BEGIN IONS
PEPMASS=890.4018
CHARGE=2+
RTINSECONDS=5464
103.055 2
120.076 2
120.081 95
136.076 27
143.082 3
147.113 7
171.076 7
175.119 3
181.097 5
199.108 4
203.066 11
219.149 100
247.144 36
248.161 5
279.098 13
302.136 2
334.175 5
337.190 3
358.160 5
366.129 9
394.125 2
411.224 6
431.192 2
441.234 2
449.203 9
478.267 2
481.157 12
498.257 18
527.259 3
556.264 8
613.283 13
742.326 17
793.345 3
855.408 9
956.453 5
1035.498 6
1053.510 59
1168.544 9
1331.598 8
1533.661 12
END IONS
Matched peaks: y(1) +K at 147.113; y(2) +T at 248.161; y(3) +Y at 411.224; y(4) +S at 498.257; y(5) +D at 613.283; y(6) +E at 742.326; y(7) +I at 855.408; y(8) +T at 956.453; y(9) +P at 1053.510; y(9)^2 at 527.259; y(10) +D at 1168.544; y(11) +Y at 1331.598; y(13) +SD at 1533.661; b(2) +FV at 247.144; b(3) +S at 334.175; b(4) +D at 449.203; y(9)-18 at 1035.498; b(4)-18 at 431.192; a(2) at 219.149; int. PT-18 at 181.097; int. PT at 199.108; int. SD at 203.066; int. DY at 279.098; int. VSD at 302.136; int. IED at 358.160; int. SDY at 366.129; int. DYD at 394.125; int. PTIE at 441.234; int. SDYD at 481.157; int. PTIED at 556.264; immonium F at 120.081; immonium Y at 136.076
Proposed sequence: FVSDYDPTIEDSYTK (99%)
Modifications: none | Matched intensity: 96% | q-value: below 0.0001 | Protein: Ras-related protein R-Ras (RRAS, P10301) | Taxon: Homo sapiens | Measured neutral mass: 1778.789 Da | Specificity: one end was not made by the enzyme

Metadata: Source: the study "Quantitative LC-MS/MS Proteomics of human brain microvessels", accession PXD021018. The sample under study is from Homo sapiens. The sample: material: brain microvessels; extract: tryptic peptides (FASP). Proteins were digested with trypsin. How were the spectra acquired? On Q Exactive HF, using HCD.